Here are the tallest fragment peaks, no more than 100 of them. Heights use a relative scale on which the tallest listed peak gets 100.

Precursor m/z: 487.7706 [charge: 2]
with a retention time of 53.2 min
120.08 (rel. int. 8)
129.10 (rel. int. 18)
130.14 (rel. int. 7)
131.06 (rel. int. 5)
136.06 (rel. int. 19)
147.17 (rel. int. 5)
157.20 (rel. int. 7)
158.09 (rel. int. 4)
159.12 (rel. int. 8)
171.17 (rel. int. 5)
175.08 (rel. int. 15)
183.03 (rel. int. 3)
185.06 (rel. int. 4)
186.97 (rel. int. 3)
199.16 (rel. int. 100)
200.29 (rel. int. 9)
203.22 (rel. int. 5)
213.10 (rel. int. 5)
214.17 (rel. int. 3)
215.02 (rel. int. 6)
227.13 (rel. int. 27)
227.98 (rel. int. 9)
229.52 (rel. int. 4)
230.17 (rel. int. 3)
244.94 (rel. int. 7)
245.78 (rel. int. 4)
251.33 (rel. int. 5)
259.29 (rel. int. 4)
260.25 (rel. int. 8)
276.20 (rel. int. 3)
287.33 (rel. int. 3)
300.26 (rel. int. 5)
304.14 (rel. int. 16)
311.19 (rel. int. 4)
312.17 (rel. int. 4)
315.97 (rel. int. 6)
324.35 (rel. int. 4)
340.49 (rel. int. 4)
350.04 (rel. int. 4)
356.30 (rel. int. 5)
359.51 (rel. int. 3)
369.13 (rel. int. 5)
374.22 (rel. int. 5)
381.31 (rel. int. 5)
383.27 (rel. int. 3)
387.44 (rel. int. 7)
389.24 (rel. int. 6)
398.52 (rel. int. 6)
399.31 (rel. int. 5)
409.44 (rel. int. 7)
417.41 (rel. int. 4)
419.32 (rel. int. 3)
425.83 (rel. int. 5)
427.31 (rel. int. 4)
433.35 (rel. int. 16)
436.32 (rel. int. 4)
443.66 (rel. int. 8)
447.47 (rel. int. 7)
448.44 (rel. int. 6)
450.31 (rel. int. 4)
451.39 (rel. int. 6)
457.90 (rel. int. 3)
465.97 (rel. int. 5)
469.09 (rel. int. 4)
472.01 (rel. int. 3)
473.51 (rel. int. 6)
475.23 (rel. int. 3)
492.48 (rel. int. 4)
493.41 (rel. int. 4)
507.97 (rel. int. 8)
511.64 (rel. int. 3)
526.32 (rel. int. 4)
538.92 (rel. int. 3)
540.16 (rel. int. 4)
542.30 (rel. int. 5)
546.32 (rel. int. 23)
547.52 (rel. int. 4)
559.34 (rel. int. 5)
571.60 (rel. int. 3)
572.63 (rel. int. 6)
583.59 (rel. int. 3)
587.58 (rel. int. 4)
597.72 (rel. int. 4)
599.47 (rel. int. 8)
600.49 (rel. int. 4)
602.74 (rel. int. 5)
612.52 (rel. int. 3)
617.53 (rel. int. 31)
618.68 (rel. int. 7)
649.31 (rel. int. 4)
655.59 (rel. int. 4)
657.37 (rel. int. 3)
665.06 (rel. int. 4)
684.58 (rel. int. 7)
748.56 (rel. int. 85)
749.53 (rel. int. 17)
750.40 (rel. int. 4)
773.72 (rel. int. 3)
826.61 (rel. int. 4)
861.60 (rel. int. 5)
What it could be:
* LIMALEER - 99%
Modifications: none | Chemical formula: C42H75N11O13S | Explained intensity: 43% | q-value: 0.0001 | Protein match: LexA repressor (lexA, A0AAX3WH31) | Location: 44-51 | Protein's organism: Methylorubrum extorquens
Marked peaks: y_1 175.08 | a_2 199.16 | b_2 227.13 | y_2 304.14 | y_3 433.35 | b_5 542.30 | y_4 546.32 | y_4 isotope 547.52 | y_5 617.53 | y_5 isotope 618.68 | y_6 748.56 | y_6 isotope 749.53

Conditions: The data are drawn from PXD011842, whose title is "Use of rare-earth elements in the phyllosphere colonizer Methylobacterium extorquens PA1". The sample was sourced from Methylorubrum extorquens PA1. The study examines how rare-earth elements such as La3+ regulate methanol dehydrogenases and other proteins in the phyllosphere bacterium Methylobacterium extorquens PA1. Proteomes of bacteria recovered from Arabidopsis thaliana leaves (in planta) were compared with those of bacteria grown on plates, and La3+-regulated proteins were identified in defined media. Experimental condition: strain: PA1; material: bacterial cells. enzyme=trypsin. Acquisition details: instrument Orbitrap Fusion, fragmentation HCD. The fragment scans are low resolution (about ±0.5 m/z).